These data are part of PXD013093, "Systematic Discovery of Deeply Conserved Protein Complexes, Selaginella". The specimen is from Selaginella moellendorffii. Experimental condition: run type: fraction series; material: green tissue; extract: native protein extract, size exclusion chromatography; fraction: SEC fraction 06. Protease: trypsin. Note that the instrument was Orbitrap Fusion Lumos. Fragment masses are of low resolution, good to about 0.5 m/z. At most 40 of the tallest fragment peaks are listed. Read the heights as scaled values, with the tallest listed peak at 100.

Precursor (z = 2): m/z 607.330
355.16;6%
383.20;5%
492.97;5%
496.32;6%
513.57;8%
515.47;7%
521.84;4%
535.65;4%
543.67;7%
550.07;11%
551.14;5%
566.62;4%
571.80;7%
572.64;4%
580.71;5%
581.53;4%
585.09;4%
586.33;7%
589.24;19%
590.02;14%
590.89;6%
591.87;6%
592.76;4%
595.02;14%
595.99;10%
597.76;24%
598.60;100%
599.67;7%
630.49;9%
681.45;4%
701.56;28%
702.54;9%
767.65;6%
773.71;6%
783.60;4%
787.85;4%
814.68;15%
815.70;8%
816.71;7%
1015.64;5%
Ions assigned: y5 = 515.47 | y6 = 630.49 | y7 = 701.56 | y8 = 814.68 | b5-17 = 496.32 | b7-18 = 681.45 | precursor-18^2 = 598.60 | y7 M+1 = 702.54 | y8 M+1 = 815.70
First choice: QGDVIADGAVIR (0.90)
Modified residues: none
Formula: C51H88N16O18
Share of listed intensity explained: 45%
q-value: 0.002
Precursor neutral mass: 1212.645 Da
Order not fixed by the main ion series: Q1-V4, G8-R12